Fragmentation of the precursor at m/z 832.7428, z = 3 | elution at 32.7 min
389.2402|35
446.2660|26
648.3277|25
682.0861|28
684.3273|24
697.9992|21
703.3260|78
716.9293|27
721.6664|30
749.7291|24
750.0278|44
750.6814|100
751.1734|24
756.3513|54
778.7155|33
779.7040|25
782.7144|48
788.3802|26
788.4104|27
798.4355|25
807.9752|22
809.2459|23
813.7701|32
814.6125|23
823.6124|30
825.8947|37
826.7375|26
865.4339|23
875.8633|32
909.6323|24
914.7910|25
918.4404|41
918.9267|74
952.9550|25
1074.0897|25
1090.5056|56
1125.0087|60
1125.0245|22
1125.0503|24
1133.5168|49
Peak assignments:
389.2402,y4
446.2660,y5 +G
918.4404,b17^2
1133.5168,b22^2
952.9550,b18-H2O^2
1125.0087,b22-NH3^2
826.7375,prec-H2O^3
Best hit: GVEPRTEDSSAHMLPLDSQGASLV
Est. probability: 0.60
Neutral mass: 2495.207 Da

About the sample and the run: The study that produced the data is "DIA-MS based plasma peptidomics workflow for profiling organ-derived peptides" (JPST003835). This one is from Mus musculus. Sample details: material: kidney; extract: endogenous peptide extract. Digestion protocol: none (no protease). Data were collected on timsTOF HT.